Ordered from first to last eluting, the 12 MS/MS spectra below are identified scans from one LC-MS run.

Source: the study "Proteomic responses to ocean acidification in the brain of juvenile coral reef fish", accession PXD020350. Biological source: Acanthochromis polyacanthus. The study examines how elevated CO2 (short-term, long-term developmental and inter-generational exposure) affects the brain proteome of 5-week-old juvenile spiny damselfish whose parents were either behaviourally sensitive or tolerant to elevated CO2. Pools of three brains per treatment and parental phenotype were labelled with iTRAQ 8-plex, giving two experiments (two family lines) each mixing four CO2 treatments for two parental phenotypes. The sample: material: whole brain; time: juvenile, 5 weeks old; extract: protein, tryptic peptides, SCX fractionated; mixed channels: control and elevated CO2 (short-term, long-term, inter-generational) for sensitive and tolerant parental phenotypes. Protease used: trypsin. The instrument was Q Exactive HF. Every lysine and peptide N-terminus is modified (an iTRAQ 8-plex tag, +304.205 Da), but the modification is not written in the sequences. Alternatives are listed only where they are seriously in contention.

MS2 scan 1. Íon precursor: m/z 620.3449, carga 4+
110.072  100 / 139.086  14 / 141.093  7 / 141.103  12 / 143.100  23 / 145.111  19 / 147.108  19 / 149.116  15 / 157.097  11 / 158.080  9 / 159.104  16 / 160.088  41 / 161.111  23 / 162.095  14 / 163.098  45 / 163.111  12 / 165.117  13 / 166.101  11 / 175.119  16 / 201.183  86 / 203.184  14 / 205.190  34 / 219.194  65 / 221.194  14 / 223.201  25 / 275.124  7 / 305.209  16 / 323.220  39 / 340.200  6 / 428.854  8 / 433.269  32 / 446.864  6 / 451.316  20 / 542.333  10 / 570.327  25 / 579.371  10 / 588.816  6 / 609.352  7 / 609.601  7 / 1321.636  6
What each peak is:
- 110.072: imm. H
- 305.209: cleaved tag
- 433.269: b1
- 451.316: y1
- 542.333: a2
- 570.327: b2
- 579.371: y4^2+
- 1321.636: b8
Ranked matches:
  QHHQEEIDHHKK (0.90)
Chemical formula: C87[13C]21H172N33[15N]3O30
Intensity explained: 25%
Species: Acanthochromis polyacanthus

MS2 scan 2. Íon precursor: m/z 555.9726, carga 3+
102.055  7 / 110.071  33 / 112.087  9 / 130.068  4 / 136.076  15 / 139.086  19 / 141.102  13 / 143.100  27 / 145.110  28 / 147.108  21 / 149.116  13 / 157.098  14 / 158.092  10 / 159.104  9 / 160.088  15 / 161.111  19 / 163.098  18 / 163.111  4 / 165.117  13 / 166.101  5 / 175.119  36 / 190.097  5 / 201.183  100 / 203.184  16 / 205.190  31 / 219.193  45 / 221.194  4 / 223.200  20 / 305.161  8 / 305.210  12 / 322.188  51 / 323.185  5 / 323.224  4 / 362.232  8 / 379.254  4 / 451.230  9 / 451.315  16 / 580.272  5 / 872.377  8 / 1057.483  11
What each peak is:
- 102.055: imm. E
- 112.087: imm. R-NH3
- 136.076: imm. Y
- 158.092: y1-NH3
- 175.119: y1
- 305.161: y2-NH3
- 305.210: cleaved tag
- 322.188: y2
- 362.232: b1
- 451.230: y3
- 580.272: y4
- 872.377: y6
Ranked matches:
  GKYEEEFR (0.99)
Chemical formula: C61[13C]14H116N18[15N]2O22
Intensity explained: 26%
Species: Acanthochromis polyacanthus

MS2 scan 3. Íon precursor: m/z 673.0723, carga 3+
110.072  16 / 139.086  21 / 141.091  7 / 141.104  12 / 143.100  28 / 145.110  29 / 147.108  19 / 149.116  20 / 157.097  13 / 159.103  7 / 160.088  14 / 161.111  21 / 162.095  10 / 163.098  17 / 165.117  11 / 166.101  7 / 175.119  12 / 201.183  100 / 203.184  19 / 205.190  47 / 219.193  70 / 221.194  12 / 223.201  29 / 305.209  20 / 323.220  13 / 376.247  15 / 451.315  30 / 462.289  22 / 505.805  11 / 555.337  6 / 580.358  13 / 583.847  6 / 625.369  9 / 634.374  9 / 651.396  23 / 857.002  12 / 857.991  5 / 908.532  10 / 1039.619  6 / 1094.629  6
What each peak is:
- 305.209: cleaved tag
- 376.247: b1
- 451.315: y1
- 462.289: b3^2+
- 505.805: b4^2+
- 555.337: b5^2+
- 580.358: y2
- 583.847: b6^2+
- 625.369: b7-H2O^2+
- 634.374: b7^2+
- 651.396: y3
- 908.532: y6
- 1094.629: y8
Ranked matches:
  AKDSVGTVAEK (0.99)
Chemical formula: C67[13C]21H153N22[15N]3O27
Intensity explained: 24%

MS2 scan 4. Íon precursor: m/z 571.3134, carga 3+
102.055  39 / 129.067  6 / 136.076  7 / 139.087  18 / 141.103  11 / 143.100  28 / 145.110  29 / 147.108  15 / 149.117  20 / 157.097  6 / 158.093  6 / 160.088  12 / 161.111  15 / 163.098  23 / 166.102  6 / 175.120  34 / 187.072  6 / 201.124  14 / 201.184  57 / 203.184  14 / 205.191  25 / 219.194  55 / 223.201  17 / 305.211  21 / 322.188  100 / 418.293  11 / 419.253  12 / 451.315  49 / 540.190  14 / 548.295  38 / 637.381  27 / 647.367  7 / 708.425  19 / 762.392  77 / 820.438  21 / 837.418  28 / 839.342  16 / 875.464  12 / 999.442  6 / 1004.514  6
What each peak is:
- 102.055: imm. E
- 305.211: cleaved tag
- 419.253: b1
- 451.315: y1
- 548.295: b2
- 637.381: y3
- 647.367: b3
- 708.425: y4
- 762.392: b4
- 820.438: y5-NH3
- 875.464: b5
- 1004.514: b6
Ranked matches:
  NEVDLEAGEK (0.99)
Chemical formula: C59[13C]14H122N18[15N]2O26
Intensity explained: 35%

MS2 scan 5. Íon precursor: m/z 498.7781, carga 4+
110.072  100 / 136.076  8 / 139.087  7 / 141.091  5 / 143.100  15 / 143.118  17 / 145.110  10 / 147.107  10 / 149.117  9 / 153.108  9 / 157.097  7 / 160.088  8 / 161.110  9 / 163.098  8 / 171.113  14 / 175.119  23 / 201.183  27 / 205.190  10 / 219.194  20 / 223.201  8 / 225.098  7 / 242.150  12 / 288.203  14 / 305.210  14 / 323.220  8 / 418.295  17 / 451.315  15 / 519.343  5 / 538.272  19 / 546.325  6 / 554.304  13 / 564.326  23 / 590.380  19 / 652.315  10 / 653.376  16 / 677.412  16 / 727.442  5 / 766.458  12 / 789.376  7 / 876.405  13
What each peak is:
- 110.072: imm. H
- 175.119: y1
- 242.150: int. GLA
- 305.210: cleaved tag
- 538.272: y4
- 564.326: b3
- 652.315: y5
- 677.412: b4
- 789.376: y6
- 876.405: y7
Ranked matches:
  TTGLVGLAVSHNPHER (0.90)
Chemical formula: C79[13C]7H142N27[15N]O26
Intensity explained: 41%
Apparently also in the isolation window: ITAHLVHELR/3 at m/z 498.30, with y2 288.203, b2 519.343, y4 554.304, b3 590.380, y5 653.376, b4 727.442, y6 766.458

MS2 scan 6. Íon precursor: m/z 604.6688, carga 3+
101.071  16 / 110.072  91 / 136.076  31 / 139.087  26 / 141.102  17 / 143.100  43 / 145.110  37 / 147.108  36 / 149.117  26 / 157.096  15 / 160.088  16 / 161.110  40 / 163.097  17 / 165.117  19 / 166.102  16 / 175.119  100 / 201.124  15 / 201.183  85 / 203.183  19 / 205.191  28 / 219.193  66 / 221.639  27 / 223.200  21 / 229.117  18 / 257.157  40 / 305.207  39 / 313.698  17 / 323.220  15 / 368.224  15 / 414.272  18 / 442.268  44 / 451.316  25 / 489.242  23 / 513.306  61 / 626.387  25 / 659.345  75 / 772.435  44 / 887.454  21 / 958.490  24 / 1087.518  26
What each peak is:
- 101.071: imm. Q
- 110.072: imm. H
- 175.119: y1
- 201.124: int. VE-CO
- 221.639: b1^2+
- 229.117: int. VE
- 257.157: b2^2+
- 313.698: b3^2+
- 414.272: a1
- 442.268: b1
- 489.242: y4
- 513.306: b2
- 626.387: b3
- 659.345: y6
- 772.435: y7
- 887.454: y8
- 958.490: y9
- 1087.518: y10
Ranked matches:
  HALVEADIGIQADR (0.99)
Chemical formula: C71[13C]7H130N23[15N]O25
Intensity explained: 51%
Species: Acanthochromis polyacanthus

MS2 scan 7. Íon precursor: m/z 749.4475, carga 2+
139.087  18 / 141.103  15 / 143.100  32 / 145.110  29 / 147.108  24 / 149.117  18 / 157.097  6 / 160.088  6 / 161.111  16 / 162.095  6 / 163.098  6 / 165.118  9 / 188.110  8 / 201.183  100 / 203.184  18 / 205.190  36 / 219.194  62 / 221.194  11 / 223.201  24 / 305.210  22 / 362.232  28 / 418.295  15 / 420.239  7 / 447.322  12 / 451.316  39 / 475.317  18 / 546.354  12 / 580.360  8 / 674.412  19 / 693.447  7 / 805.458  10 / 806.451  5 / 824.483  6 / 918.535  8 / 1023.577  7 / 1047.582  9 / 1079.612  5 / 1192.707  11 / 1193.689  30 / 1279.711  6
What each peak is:
- 305.210: cleaved tag
- 362.232: b1
- 447.322: a2
- 451.316: y1
- 475.317: b2
- 546.354: b3
- 580.360: y2
- 674.412: b4
- 693.447: y3
- 805.458: b5
- 824.483: y4
- 918.535: b6
- 1023.577: y6
- 1047.582: b7
Ranked matches:
  GIAQMLEK (0.99)
Chemical formula: C52[13C]14H116N16[15N]2O18S
Intensity explained: 28%

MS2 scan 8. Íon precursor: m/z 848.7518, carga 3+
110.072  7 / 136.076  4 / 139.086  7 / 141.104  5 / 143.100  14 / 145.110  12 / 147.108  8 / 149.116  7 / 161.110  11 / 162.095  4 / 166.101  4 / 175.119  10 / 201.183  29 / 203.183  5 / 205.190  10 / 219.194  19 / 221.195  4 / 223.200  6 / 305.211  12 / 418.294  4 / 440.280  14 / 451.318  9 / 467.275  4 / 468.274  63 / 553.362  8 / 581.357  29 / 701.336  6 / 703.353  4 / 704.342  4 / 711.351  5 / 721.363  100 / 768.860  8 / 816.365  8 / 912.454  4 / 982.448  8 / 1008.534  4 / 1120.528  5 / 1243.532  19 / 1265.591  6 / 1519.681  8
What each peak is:
- 136.076: imm. Y
- 175.119: y1
- 305.211: cleaved tag
- 440.280: a1
- 468.274: b1
- 553.362: a2
- 581.357: b2
- 703.353: y7-H2O
- 704.342: y7-NH3
- 711.351: y14^2+
- 721.363: y7
- 768.860: y15^2+
- 912.454: b15^2+
- 982.448: y20^2+
- 1008.534: b7
- 1265.591: y13
- 1519.681: y15-NH3
Ranked matches:
  YIPGSADDRPGFGADPFTGSGR (0.90)
Chemical formula: C105[13C]7H166N31[15N]O36
Intensity explained: 58%
Species: Acanthochromis polyacanthus

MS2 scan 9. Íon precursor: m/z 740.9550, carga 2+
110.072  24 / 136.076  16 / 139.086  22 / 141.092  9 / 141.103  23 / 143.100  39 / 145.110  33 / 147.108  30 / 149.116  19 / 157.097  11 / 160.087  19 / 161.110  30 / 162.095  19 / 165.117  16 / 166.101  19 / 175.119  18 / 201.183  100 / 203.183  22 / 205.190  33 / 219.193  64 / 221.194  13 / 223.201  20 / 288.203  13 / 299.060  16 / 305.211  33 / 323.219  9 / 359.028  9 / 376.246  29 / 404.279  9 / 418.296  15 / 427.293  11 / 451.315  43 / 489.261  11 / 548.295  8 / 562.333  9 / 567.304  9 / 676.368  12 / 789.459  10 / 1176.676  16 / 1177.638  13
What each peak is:
- 305.211: cleaved tag
- 376.246: b1
- 451.315: y1
- 562.333: b2
- 676.368: b3
- 789.459: b4
Ranked matches:
  AWNLLQK (0.90)
Chemical formula: C55[13C]14H113N17[15N]2O16
Intensity explained: 16%
Species: Acanthochromis polyacanthus

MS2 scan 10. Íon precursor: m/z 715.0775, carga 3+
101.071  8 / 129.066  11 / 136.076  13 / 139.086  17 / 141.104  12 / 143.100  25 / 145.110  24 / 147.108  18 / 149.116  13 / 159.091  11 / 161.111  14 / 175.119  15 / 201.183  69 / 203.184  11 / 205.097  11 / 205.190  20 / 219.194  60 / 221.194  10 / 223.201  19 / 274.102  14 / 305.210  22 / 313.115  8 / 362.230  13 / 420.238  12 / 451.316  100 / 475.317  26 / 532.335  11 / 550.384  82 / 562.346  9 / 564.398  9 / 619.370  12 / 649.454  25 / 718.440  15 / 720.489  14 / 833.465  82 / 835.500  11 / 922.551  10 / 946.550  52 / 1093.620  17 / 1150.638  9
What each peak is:
- 101.071: int. GA-CO
- 129.066: int. GA
- 205.097: int. FG
- 274.102: int. ASD
- 305.210: cleaved tag
- 362.230: b1
- 451.316: y1
- 475.317: b2
- 550.384: y2
- 562.346: b3
- 619.370: b4
- 649.454: y3
- 718.440: b5
- 720.489: y4
- 833.465: b6
- 922.551: y6
- 946.550: b7
- 1093.620: b8
- 1150.638: b9
Ranked matches:
  GISGVDLFGASDAVVK (0.99)
Chemical formula: C82[13C]14H159N23[15N]2O29
Intensity explained: 57%
Species: Acanthochromis polyacanthus

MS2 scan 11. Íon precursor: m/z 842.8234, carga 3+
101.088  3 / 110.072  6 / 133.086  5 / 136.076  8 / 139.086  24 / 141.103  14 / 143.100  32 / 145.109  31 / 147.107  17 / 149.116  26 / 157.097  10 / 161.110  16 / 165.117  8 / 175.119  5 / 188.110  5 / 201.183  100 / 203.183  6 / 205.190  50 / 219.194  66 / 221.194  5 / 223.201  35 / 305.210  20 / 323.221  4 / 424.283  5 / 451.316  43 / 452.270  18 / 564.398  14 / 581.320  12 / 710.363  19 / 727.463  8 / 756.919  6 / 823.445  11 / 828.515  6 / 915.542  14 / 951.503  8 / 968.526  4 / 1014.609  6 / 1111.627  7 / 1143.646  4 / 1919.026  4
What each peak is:
- 136.076: imm. Y
- 305.210: cleaved tag
- 424.283: a1
- 451.316: y1
- 564.398: y2
- 581.320: b2
- 710.363: b3
- 727.463: y3
- 756.919: b7^2+
- 823.445: b4
- 828.515: y4
- 915.542: y5
- 951.503: b5
- 1014.609: y6
- 1143.646: y7
Ranked matches:
  FEEIQKEVSTYIK (0.99)
Chemical formula: C95[13C]21H188N25[15N]3O33
Intensity explained: 27%

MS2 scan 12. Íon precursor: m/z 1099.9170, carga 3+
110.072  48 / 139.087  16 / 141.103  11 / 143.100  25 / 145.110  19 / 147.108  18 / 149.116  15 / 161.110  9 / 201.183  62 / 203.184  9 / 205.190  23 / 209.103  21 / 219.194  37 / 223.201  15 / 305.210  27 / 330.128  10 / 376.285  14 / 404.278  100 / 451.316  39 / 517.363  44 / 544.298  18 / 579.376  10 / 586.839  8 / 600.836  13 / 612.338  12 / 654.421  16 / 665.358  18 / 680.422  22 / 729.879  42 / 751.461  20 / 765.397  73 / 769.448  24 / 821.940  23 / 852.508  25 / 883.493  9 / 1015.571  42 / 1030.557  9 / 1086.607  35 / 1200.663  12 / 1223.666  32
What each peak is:
- 110.072: imm. H
- 209.103: int. HA
- 305.210: cleaved tag
- 330.128: int. EEA
- 376.285: a1
- 404.278: b1
- 451.316: y1
- 517.363: b2
- 544.298: b7^2+
- 579.376: y2
- 600.836: b8^2+
- 612.338: y8^2+
- 654.421: b3
- 665.358: b9^2+
- 680.422: y3
- 729.879: b10^2+
- 751.461: y4
- 765.397: b11^2+
- 769.448: b4
- 821.940: b12^2+
- 852.508: y5
- 883.493: b5
- 1015.571: y6
- 1030.557: b6
- 1086.607: y7
- 1200.663: b8
- 1223.666: y8
Ranked matches:
  VIHDNFGIEEALMTTVHAYTATQK (0.99)
Chemical formula: C133[13C]14H233N37[15N]2O44S
Intensity explained: 74%